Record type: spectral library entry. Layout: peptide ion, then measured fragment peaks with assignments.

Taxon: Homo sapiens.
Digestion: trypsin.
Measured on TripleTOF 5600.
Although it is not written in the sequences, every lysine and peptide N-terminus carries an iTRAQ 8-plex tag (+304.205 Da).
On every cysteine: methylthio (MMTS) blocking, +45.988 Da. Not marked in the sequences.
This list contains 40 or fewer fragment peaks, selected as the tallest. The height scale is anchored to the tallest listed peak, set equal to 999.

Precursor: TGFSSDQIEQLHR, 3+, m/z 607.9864
102.054	100 <E immonium>
110.071	215 <H immonium>
141.095	168
143.102	333
145.105	358
147.108	162
175.119	305 <y1>
201.182	999
203.182	234
205.188	168
219.193	434
221.192	95
226.083	96
244.091	112
305.213	267 <tag ion>
312.180	159 <y2>
388.281	98
406.258	159 <b1>
425.264	93 <y3>
434.257	274
451.317	374
463.278	315 <b2>
548.299	242
548.370	237
553.324	158 <y4>
582.353	119 <a3>
605.385	181
610.352	209 <b3>
649.349	163
677.339	521
679.374	93 <b4-H2O>
682.363	407 <y5>
776.409	90
795.446	208 <y6>
899.457	110 <b6>
906.470	95 <y7-NH3>
981.574	128
1027.491	132 <b7>
1034.495	111
1822.064	279
Probability correct: 0.99

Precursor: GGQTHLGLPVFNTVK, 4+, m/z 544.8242
110.072	207 <H immonium>
136.077	140
141.099	160
143.104	199
145.105	211
147.108	150
169.137	130
175.121	154
197.128	99 <PV internal>
201.184	591
203.184	156
205.194	106
219.193	343
272.176	167
305.217	131
362.239	102 <b1>
374.234	84 <y4-H2O(2+)>
379.215	124
393.216	211 <b5(2+)>
418.296	94
419.249	189 <b2>
420.240	194
440.281	208
449.761	145 <b6(2+)>
450.314	116
451.316	999 <y1>
478.266	487 <b7(2+)>
520.818	138
534.810	364 <b8(2+)>
538.338	145
547.317	174 <b3>
548.369	220
550.384	220 <y2>
566.321	276
632.873	102 <b10(2+)>
648.351	191 <b4>
665.385	142
764.464	104
785.414	102 <b5>
1068.636	102
Probability correct: 0.99

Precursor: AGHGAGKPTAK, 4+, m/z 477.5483
110.072	954 <H immonium>
129.102	92
139.088	112
141.096	243
143.102	384
145.107	382
147.108	207
149.117	76
157.100	81
159.102	184
161.111	153
163.107	142
167.093	81
201.183	999
203.184	306
205.192	249
219.195	491
221.196	125
305.208	101
305.211	240 <tag ion>
376.249	526 <b1>
388.283	86
396.573	106 <b7(3+)>
433.269	881 <b2>
451.314	288 <y1>
522.352	211 <y2>
534.996	101
542.332	340 <a3>
570.331	372 <b3>
570.340	76
618.378	137
623.400	131 <y3>
627.352	453 <b4>
669.419	116 <y8(2+)>
698.393	172 <b5>
720.453	607 <y4>
755.414	275 <b6>
772.446	83
1187.695	76 <b7>
1907.185	449
Probability correct: 0.90